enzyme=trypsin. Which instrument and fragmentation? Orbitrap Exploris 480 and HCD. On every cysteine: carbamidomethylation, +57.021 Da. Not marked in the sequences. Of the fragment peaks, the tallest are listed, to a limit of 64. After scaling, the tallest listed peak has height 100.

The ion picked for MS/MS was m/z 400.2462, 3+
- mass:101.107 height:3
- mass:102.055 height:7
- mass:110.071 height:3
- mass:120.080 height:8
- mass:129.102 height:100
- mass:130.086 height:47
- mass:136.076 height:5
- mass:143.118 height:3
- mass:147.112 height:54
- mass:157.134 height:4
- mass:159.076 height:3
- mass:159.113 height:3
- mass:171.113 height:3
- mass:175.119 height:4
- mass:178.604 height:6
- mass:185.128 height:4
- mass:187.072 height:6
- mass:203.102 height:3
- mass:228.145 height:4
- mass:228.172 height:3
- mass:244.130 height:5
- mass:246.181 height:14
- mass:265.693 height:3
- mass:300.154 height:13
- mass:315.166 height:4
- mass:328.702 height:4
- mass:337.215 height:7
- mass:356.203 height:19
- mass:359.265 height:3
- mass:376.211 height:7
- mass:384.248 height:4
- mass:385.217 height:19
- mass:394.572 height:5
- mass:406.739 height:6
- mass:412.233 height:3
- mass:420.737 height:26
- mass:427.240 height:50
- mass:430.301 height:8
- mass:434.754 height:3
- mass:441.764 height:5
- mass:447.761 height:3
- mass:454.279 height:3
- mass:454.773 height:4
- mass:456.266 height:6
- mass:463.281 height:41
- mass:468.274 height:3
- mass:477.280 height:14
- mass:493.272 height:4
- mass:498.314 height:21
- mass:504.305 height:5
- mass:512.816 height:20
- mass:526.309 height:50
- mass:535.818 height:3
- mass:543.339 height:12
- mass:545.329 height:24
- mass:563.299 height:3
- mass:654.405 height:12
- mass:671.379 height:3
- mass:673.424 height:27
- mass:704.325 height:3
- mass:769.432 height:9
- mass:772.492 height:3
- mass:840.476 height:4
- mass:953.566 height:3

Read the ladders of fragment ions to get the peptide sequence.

The precursor at m/z 400.2462 with charge 3+ has a neutral mass of 1197.717 Da.

y series, read from the C-terminus, beginning at water plus a proton (19.018):
y1 147.112: +128.094 = K
y2 246.181: +99.069 = V
y3 359.265: +113.084 = L/I
y4 430.301: +71.036 = A
y5 545.329: +115.028 = D
y6 673.424: +128.095 = K
y7 772.492: +99.068 = V
The last y ion falls 426.23 short of MH+, which corresponds to residues not identified by this step

b ions in order from the N-terminus, measured from a proton (1.007):
b2 228.145: +227.138 = a gap that fits A + R, or L/I + N, or Q + V (order open)
b3 356.203: +128.058 = Q
b4 427.240: +71.037 = A
b5 526.309: +99.069 = V
b6 654.405: +128.096 = K
b7 769.432: +115.027 = D

Sequence with mass gaps: [227.138]QAVKDALVK. Leu and Ile weigh the same, so both are written L.

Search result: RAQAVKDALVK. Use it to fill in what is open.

Gap 227.138 -> RA (227.138)
The peptide's calculated mass is 1197.719 Da.

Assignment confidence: 0.99
Assignments: y1-H2O+ 129.102, y1+ 147.112, b5+ 526.309, b4+ 427.240, y1-NH3+ 130.086, y6+ 673.424, b8++ 420.737, y5+ 545.329, a5+ 498.314, b3+ 356.203, b7++ 385.217, b9++ 477.280, y2+ 246.181, int. DAL 300.154, b6+ 654.405, b7+ 769.432, y4+ 430.301, b7-H2O++ 376.211, y6++ 337.215, b3++ 178.604, int. DA 187.072, parent-NH3+++ 394.572, int. KD 244.130, int. KDA 315.166, y6-NH3++ 328.702, int. AL 185.128, b2+ 228.145, int. AL-CO 157.134, y7+ 772.492, y3+ 359.265, int. AV-CO 143.118, int. DA-CO 159.076, y2-H2O+ 228.172, imm K 101.107, int. AV 171.113, b9-H2O++ 468.274